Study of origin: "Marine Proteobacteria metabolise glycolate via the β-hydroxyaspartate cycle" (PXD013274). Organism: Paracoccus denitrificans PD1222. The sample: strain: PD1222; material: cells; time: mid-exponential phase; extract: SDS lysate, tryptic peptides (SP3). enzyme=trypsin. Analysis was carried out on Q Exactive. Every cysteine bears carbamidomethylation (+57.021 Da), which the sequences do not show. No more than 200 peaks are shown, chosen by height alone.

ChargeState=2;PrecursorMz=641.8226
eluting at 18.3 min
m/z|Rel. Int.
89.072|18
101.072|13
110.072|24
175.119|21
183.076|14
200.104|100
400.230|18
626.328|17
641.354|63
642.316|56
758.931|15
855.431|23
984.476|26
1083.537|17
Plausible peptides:
- AQVEGATPEAPGR	99%
Modifications: none
Elemental formula: C53H87N17O20
Calculated mass: 1281.6313 Da
Explained intensity: 59%
Cleavages seen: 6 of 12
Organism: Paracoccus denitrificans
Measured neutral mass: 1281.631 Da
Matched peaks: 175.119 is y_1, 400.230 is y_4, 626.328 is y_6, 855.431 is y_9, 984.476 is y_10, 1083.537 is y_11, 200.104 is b_2, 183.076 is b_2-NH3, 101.072 is Q immonium